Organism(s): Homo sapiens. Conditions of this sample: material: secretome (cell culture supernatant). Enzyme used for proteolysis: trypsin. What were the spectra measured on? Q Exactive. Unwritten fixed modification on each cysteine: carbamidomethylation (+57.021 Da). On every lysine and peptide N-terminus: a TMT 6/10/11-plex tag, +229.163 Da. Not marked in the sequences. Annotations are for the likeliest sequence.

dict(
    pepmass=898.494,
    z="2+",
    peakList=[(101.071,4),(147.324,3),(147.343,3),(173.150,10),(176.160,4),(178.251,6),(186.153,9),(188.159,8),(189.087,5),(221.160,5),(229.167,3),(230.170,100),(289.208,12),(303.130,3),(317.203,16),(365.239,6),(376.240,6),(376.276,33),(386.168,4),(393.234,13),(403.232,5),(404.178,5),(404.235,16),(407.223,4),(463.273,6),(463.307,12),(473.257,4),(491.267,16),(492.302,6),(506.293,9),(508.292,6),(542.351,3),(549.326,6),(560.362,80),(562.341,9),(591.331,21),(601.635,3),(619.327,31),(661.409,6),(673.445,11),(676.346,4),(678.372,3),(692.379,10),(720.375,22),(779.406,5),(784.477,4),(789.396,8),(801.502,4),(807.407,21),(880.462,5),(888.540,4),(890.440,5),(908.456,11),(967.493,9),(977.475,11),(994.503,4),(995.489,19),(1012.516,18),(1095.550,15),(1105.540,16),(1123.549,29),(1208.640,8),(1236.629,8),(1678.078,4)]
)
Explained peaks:
mz,ion
101.071,immonium Q
189.087,internal-TS
230.170,intact tag
289.208,a1+
303.130,internal-SSQ
317.203,b1+
376.240,a2+
376.276,y1+
404.178,internal-SSQT
404.235,b2+
463.273,a3+
463.307,y2+
473.257,b3-H2O+
491.267,b3+
542.351,y3-H2O+
560.362,y3+
591.331,a4+
619.327,b4+
673.445,y4+
692.379,a5+
720.375,b5+
784.477,y5-NH3+
789.396,b6-H2O+
801.502,y5+
807.407,b6+
880.462,a7+
888.540,y6+
890.440,b7-H2O+
908.456,b7+
967.493,a8+
977.475,b8-H2O+
995.489,b8+
1095.550,a9+
1105.540,b9-H2O+
1123.549,b9+
1208.640,a10+
1236.629,b10+
Top hit: SSSQTSTSQLPSK, probability 0.99
Modified residues: only the fixed ones | Formula: C69[13C]8H132N18[15N]2O28 | Calculated monoisotopic mass: 1794.9729 Da | Explained intensity: 78% | Cleavages seen: 12 of 12 | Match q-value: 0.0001 | Organism: Homo sapiens | Precursor neutral mass: 1794.973 Da | Residues the ladder does not order: none